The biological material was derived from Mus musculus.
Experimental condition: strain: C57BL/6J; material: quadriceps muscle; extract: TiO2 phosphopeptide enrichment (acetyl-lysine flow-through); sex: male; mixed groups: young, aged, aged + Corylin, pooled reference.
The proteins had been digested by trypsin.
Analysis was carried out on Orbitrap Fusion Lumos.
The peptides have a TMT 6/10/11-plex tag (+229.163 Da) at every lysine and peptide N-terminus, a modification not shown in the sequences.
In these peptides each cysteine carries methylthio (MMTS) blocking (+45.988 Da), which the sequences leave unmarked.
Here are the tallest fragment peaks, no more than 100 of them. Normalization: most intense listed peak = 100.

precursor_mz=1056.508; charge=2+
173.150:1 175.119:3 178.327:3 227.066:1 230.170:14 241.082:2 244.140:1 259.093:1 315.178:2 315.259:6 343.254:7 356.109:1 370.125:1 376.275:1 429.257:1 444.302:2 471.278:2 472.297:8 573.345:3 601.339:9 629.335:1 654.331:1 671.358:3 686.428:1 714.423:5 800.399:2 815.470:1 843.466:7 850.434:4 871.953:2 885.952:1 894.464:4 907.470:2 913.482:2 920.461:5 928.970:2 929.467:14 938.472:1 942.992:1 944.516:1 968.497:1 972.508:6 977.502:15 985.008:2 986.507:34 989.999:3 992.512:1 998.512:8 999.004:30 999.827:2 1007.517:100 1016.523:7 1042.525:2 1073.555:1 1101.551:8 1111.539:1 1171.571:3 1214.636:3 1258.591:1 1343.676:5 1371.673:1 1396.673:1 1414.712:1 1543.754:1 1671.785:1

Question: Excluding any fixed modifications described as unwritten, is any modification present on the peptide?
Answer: Yes. What should be reported: phosphorylation on S14.

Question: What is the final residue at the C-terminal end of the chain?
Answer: Residue: arginine (R).

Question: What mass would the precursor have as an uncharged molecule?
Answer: 2111.001 Da, found by subtracting 1.00728 from the m/z and multiplying the difference by 2.

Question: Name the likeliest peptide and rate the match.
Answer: IEELEEEIEAERAS[Phospho]R (secure)

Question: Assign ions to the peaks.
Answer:
- 1007.517: parent-98(2+)
- 230.170: tag ion
- 601.339: b3
- 1101.551: b7
- 472.297: b2
- 843.466: b5
- 343.254: b1
- 972.508: b6
- 315.259: a1
- 714.423: b4
- 1343.676: b9
- 920.461: b14-98(2+)
- 850.434: b12(2+)
- 1214.636: b8
- 175.119: y1
- 573.345: a3
- 671.358: y6-98
- 1171.571: y10-98
- 444.302: a2
- 241.082: int. EE-18
- 471.278: y4-98
- 913.482: y8-98
- 315.178: y3-98
- 800.399: y7-98
- 1042.525: y9-98
- 244.140: y2-98
- 815.470: a5
- 259.093: int. EE
- 885.952: b13(2+)
- 1073.555: a7
- 686.428: a4
- 1414.712: b10
- 944.516: a6
- 1543.754: b11
- 1671.785: y14-98